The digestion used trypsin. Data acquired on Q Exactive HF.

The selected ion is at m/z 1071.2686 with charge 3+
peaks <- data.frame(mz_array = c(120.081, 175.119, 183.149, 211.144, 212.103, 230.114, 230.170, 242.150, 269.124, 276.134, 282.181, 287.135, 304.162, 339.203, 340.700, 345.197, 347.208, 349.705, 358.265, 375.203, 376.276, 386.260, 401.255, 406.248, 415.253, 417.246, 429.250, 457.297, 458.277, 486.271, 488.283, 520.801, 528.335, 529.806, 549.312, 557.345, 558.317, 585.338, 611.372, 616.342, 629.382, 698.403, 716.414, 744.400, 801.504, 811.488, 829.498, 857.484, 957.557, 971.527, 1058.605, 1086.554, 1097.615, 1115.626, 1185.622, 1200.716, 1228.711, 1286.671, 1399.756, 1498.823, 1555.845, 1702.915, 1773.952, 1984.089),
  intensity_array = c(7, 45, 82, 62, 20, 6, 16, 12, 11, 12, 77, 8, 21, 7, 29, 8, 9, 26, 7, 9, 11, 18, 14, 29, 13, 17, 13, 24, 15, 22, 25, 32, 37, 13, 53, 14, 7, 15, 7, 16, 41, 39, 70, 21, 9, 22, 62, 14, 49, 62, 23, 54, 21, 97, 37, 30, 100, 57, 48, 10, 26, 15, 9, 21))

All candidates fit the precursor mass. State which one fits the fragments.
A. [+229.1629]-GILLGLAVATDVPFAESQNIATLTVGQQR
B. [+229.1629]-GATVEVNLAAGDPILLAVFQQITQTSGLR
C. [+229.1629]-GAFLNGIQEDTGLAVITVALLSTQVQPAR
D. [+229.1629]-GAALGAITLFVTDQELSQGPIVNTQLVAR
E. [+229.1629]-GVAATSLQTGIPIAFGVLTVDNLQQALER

Option E, [+229.1629]-GVAATSLQTGIPIAFGVLTVDNLQQALER. Matched b and y ions stand at 1 for A, 1 for B, 3 for C, 1 for D and 29 for E.

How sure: 0.99
Ion assignments:
- 1228.711: b_11
- 1115.626: b_10
- 183.149: internal IP-28
- 282.181: internal PIA
- 716.414: b_6
- 211.144: internal IP
- 971.527: y_8
- 829.498: b_7
- 1286.671: y_11
- 1086.554: y_9
- 957.557: b_8
- 1399.756: y_12
- 175.119: y_1
- 629.382: b_5
- 698.403: b_6-18
- 528.335: b_4
- 1185.622: y_10
- 1200.716: a_11
- 1555.845: y_14
- 488.283: y_4
- 457.297: b_3
- 1058.605: b_9
- 486.271: y_8(2+)
- 811.488: b_7-18
- 744.400: y_6
- 1984.089: y_18
- 1097.615: b_10-18
- 304.162: y_2
- 212.103: internal QT-18
- 386.260: b_2
- 417.246: y_3
- 616.342: y_5
- 230.170: intact tag
- 1702.915: y_15
- 585.338: internal PIAFGV
- 857.484: y_7
- 429.250: y_7(2+)
- 242.150: internal LQ
- 276.134: internal AFG
- 1498.823: y_13
- 801.504: a_7
- 1773.952: y_16
- 375.203: internal AFGV
- 287.135: y_2-17
- 611.372: b_5-18
- 120.081: imm F
- 358.265: a_2
- 230.114: internal QT